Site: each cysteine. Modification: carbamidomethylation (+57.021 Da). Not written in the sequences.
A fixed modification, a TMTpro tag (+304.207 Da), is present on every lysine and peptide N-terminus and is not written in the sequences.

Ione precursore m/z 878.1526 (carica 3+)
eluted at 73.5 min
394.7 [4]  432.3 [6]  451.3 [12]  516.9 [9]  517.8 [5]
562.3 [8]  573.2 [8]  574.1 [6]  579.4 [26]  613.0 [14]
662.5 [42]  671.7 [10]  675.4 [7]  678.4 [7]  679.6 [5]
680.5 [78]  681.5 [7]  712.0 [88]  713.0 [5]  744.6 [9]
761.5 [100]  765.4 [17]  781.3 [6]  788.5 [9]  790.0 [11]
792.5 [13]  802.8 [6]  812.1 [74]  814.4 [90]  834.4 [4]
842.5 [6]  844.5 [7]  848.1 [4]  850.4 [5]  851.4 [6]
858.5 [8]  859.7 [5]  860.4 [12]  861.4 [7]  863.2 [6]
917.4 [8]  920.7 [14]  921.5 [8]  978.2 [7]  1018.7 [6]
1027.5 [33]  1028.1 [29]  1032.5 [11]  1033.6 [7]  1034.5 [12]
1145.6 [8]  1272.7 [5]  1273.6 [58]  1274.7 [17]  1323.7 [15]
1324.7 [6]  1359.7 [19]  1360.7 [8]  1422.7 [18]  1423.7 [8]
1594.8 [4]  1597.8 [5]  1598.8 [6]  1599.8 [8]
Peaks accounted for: y1 (451.3); y2 (579.4); y3 (678.4); y4 (792.5); y5 (920.7); y6 (1034.5); y9 (1359.7); y9(2+) (680.5); y10(2+) (744.6); y12(2+) (858.5); b2 (562.3); b3 (675.4); b4 (788.5); b5 (917.4); b6 (1032.5); b6(2+) (516.9); b7 (1145.6); b8 (1273.6); b11 (1598.8); b14(2+) (978.2); b15(2+) (1027.5); b12-H2O(2+) (848.1); b15-H2O(2+) (1018.7); y9-H2O(2+) or y9-NH3(2+) (671.7); b6 13C (1033.6); b8 13C (1274.7); y9 13C (1360.7)
Possible identities:
1. QELIEDLQPDINQNVQK (99%)
PTMs: only the fixed ones
Chemical formula: C102[13C]14H192N26[15N]4O38
Calculated mass: 2631.4365 Da
Precursor mass error: -0.2 ppm
Matched intensity: 39%
Order not shown by the fragments: Q1-E2, P9-I11

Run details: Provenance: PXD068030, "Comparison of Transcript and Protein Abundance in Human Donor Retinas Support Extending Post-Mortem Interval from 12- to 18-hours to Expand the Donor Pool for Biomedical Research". In terms of species, the sample is from Homo sapiens. The sample: material: retina (macular punch inferior to fovea); mixed in multiplex: post-mortem interval 12 h and 18 h, 7 donors; fraction: high pH fraction 22% acetonitrile. Proteins were digested with trypsin. Instrument: Orbitrap Eclipse, CID. Fragment tolerance: 0.5 m/z.